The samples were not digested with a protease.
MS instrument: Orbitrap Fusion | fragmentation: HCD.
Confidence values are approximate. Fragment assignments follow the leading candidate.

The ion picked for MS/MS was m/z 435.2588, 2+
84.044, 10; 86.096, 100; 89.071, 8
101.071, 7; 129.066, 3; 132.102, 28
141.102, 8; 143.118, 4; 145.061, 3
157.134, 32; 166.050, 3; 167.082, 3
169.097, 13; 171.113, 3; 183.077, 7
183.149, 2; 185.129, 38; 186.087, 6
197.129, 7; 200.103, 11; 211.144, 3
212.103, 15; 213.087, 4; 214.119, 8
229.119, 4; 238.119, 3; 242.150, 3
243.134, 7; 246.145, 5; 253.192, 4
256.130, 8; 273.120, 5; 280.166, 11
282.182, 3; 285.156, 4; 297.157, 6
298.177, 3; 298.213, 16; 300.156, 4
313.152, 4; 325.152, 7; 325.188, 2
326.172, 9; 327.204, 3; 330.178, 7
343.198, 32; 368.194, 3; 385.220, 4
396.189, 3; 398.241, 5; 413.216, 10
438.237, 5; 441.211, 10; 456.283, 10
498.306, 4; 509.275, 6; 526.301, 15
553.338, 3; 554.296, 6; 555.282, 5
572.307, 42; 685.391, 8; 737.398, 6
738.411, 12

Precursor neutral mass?
Take the m/z, subtract 1.00728, multiply what remains by 2, and you get 868.503 Da.

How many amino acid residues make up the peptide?
Residue count: 9.

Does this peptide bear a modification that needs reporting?
No modification to report.

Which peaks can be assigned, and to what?
- 84.044: imm. Q-NH3
- 86.096: imm. L/I
- 101.071: imm. Q
- 132.102: y1
- 141.102: int PA-CO
- 145.061: int SG
- 157.134: a2
- 169.097: int PA
- 183.149: int LP-CO
- 185.129: b2
- 186.087: int GQ
- 211.144: int LP
- 238.119: int PAS-H2O
- 242.150: y2-H2O
- 243.134: y2-NH3
- 256.130: int PAS
- 273.120: int SGQ
- 282.182: int LPA
- 298.213: b3
- 300.156: y3-NH3
- 313.152: int PASG
- 441.211: int PASGQ
- 553.338: b6
- 554.296: y6-H2O
- 555.282: y6-NH3
- 572.307: y6
- 685.391: y7
- 738.411: b8

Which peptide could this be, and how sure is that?
ALLPASGQI (prob. 99%)

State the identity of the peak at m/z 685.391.
The ion y7 accounts for m/z 685.391: the last 7 residues (LPASGQI), charge 1+.